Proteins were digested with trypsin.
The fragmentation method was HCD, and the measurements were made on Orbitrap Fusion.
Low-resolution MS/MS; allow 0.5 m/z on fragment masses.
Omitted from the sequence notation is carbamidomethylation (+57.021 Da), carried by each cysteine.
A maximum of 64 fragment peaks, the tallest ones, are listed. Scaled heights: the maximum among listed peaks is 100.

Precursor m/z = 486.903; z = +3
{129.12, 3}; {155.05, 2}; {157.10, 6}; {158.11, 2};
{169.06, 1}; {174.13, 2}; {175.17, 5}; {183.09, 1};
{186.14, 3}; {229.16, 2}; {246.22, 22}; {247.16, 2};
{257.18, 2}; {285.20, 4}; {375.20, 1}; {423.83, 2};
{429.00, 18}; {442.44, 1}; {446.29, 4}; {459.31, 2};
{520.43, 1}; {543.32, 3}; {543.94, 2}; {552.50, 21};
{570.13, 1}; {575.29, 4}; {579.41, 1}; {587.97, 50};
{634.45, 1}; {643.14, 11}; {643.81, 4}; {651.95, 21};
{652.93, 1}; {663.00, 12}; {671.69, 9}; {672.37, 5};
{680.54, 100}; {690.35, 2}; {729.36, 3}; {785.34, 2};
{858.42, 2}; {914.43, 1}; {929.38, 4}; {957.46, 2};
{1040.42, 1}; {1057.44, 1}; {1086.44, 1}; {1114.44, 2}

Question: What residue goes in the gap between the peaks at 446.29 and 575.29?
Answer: That is a gap of 129.00, so it matches glutamate (E) (residue mass 129.04).

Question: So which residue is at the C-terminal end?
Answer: R (arginine).

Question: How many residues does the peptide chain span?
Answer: Residue count: 14.

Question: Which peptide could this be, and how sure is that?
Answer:
  VGQAEGARDEAEAR | 0.99

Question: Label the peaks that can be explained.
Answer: 175.17 = y1+; 246.22 = y2+; 446.29 = y4+; 575.29 = y5+; 690.35 = y6+; 423.83 = y7++; 459.31 = y8++; 552.50 = y10++; 587.97 = y11++; 651.95 = y12++; 680.54 = y13++; 285.20 = b3+; 672.37 = y6-H2O+; 129.12 = a2+; 257.18 = a3+; 643.14 = b13++ or y12-H2O++; 671.69 = y13-H2O++ or y13-NH3++

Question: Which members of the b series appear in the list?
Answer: b3.

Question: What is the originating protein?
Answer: Efflux transporter outer membrane subunit (HKX05_01750, A0A7Y7QRT0, Sphingomonas sanguinis), residues 380 to 393; it is shared, with other genes numbering 4.